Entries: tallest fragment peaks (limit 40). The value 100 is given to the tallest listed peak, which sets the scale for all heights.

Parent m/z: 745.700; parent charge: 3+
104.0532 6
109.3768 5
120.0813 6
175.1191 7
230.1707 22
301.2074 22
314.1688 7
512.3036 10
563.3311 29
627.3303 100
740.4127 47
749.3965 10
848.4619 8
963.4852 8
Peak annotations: [(175.1191, "y(1) +R"), (563.3311, "y(4) +QFL"), (749.3965, "y(6) +AD"), (848.4619, "y(7) +V"), (963.4852, "y(8) +D"), (301.2074, "b(1) +[TMT6plex]-A"), (512.3036, "b(3) +PN"), (627.3303, "b(4) +D"), (740.4127, "b(5) +L"), (104.0532, "imm. M"), (120.0813, "imm. F"), (230.1707, "whole tag")]
Likeliest peptide: [TMT6plex]-APNDLMSNAEDVADQFLR
Match probability: 0.99
PTMs: a TMT 6/10/11-plex tag on the N-terminus | Formula: C92[13C]4H152N25[15N]O33S | Theoretical neutral mass: 2234.0840 Da | From protein: Surfeit locus protein 4 (surf4l, Q6DGJ8) | Location: 2-19 | Species: Danio rerio

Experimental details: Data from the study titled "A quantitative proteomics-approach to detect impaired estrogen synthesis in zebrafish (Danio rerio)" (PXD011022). Species sampled: Danio rerio. Experimental condition: material: testis; time: 21 days exposure. Protein digestion was performed with trypsin. Spectra were acquired on Q Exactive.